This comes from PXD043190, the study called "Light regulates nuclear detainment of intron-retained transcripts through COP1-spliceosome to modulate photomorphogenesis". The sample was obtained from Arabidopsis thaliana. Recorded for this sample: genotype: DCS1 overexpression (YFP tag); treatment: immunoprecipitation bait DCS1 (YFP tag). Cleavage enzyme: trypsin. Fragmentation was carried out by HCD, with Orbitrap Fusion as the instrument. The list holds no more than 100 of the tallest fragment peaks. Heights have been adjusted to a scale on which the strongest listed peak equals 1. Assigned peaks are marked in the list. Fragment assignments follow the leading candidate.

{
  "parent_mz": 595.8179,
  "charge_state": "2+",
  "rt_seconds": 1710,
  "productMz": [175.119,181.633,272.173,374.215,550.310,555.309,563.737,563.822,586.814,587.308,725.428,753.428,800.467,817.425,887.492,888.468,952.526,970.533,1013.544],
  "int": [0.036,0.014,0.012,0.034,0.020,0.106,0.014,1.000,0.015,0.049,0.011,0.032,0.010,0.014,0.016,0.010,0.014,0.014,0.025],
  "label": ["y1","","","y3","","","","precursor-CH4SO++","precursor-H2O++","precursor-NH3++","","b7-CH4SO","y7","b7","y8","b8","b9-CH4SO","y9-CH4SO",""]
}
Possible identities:
  RM[+15.9949]SLLAEAQR (0.90)
Theoretical neutral mass: 1189.6237 Da
Precursor error: -2.1 ppm
Backbone bonds with an ion: 5 of 9
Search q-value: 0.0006
Observed mass: 1189.621 Da